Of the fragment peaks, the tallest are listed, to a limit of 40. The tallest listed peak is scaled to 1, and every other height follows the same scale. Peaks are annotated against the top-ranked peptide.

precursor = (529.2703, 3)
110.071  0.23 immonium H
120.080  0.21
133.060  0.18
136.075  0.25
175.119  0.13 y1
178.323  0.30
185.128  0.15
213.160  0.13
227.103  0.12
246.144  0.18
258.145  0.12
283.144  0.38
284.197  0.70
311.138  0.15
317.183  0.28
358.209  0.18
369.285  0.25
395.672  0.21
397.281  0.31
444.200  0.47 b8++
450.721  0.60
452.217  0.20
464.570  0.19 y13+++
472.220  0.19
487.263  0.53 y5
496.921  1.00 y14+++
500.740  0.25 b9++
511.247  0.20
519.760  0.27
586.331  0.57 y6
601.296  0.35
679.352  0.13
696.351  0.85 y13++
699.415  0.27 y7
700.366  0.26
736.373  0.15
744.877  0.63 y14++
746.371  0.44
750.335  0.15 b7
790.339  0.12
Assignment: PPPEAEEHLVSGAPR
Posterior probability: 99%
Alternatives: n/a
Theoretical neutral mass: 1584.7896 Da | Explained intensity: 43% | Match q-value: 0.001 | Stretches of unproven order: P3-E7, S11-P14

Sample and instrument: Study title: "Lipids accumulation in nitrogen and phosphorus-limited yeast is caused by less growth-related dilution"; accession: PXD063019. Organisms in this study: Yarrowia lipolytica and Rhodotorula toruloides. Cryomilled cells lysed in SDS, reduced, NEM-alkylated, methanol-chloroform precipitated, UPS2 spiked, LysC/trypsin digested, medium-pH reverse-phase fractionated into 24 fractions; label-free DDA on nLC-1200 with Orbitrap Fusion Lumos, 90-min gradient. Recorded for this sample: strain: IFO0880; material: cells; method: label-free data-dependent acquisition, Orbitrap Fusion Lumos. The peptides result from digestion with trypsin. Precursor fragmentation: HCD.